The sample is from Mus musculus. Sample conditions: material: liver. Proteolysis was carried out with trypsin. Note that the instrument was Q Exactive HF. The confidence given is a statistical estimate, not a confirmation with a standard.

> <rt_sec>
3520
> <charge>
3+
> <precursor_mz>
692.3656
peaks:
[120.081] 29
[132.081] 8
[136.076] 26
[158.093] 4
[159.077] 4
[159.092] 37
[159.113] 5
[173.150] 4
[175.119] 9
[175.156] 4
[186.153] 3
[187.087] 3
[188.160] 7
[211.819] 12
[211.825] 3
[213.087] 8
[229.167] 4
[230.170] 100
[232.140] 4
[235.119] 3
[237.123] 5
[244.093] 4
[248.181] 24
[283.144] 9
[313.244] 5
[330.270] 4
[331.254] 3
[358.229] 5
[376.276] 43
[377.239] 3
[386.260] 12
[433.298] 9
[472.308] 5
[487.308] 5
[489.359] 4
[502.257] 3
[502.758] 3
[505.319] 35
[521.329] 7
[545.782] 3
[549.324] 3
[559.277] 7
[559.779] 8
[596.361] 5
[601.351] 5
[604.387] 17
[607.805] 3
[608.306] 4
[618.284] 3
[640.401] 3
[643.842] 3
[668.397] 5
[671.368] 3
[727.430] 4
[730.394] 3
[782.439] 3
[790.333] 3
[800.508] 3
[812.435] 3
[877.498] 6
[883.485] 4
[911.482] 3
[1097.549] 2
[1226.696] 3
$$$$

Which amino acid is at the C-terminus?
Lysine, K.

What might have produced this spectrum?
FYK[TMT6plex]NEEGTWSVEK[TMT6plex]
Confidence: 99%

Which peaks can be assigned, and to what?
{"y1": 376.28, "y2": 505.32, "y3": 604.39, "y5": 877.50, "b3": 668.40, "b4": 782.44, "b5": 911.48, "b7": 1097.55, "y2-18": 487.31, "a2": 283.14, "a3": 640.40, "a5": 883.49, "internal K[TMT6plex]NE": 601.35, "internal K[TMT6plex]NEE": 730.39, "imm. F": 120.08, "imm. Y": 136.08, "imm. W": 159.09, "cleaved tag": 230.17}